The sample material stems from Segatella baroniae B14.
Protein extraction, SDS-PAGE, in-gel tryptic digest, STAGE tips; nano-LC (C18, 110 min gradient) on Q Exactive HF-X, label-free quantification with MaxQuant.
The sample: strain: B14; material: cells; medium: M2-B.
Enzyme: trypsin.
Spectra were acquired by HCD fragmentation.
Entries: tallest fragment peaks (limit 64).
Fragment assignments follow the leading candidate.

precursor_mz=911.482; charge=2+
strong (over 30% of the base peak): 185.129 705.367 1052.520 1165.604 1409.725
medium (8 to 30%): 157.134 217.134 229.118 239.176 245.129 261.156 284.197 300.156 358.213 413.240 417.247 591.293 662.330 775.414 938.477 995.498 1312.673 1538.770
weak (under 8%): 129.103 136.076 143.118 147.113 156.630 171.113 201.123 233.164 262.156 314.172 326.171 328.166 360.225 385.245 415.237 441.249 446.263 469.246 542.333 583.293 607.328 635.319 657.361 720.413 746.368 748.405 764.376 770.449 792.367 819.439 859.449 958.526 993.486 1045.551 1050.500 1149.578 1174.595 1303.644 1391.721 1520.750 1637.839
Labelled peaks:
m/z 147.113: y1
m/z 261.156: y3
m/z 360.225: y4
m/z 417.247: y5
m/z 591.293: y6
m/z 662.330: y7
m/z 775.414: y8
m/z 938.477: y9
m/z 995.498: y10
m/z 1052.520: y11
m/z 1165.604: y12
m/z 1312.673: y13
m/z 1409.725: y14
m/z 705.367: y14^2
m/z 1538.770: y15
m/z 1637.839: y16
m/z 185.129: b2
m/z 284.197: b3
m/z 413.240: b4
m/z 657.361: b6
m/z 770.449: b7
m/z 129.103: y1-H2O
m/z 1520.750: y15-H2O
m/z 157.134: a2
m/z 385.245: a4
m/z 143.118: int. AV-CO
m/z 171.113: int. AV
m/z 201.123: int. VE-CO
m/z 217.134: int. PF-CO
m/z 229.118: int. VE
m/z 245.129: int. PF
m/z 300.156: int. AVE
m/z 326.171: int. VEP
m/z 358.213: int. PFL
m/z 415.237: int. PFLG
m/z 635.319: int. PFLGGY
m/z 136.076: immonium Y
Likeliest peptide: IAVEPFLGGYLAC[+71.0371]GVGGK
Probability: 0.90
Chemical formula: C84H132N20O23S
Matched intensity: 85%
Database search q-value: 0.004
Organism: Segatella baroniae